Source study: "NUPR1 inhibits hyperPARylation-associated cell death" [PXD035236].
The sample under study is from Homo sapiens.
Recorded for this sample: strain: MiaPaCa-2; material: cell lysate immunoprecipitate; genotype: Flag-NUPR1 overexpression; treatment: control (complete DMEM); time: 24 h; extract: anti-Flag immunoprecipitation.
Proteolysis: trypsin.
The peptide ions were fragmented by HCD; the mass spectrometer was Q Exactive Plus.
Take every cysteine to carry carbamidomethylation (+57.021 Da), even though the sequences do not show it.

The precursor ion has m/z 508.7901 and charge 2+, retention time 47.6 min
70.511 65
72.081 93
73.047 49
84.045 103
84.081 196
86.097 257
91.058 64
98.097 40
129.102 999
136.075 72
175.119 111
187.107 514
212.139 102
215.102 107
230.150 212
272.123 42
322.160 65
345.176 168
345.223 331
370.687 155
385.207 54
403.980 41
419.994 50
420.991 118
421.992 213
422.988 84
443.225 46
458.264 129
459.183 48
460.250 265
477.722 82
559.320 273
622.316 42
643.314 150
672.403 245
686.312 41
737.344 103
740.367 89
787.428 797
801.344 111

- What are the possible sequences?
  TKDIVN(+0.98)GLR [almost certain, 98%]

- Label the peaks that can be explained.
  175.12: y1 | 345.22: y3 | 460.25: y4 | 559.32: y5 | 672.40: y6 | 787.43: y7 | 230.15: b2 | 345.18: b3 | 458.26: b4 | 443.23: y4-NH3 | 212.14: b2-H2O | 187.11: internal-VN(+0.98)-CO | 215.10: internal-VN(+0.98) | 272.12: internal-VN(+0.98)G | 385.21: internal-IVN(+0.98)G | 72.08: imm V | 84.08: imm K-NH3 | 86.10: imm L/I

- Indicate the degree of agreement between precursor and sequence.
  We calculate m/z 508.7904, so the error is -0.6 ppm.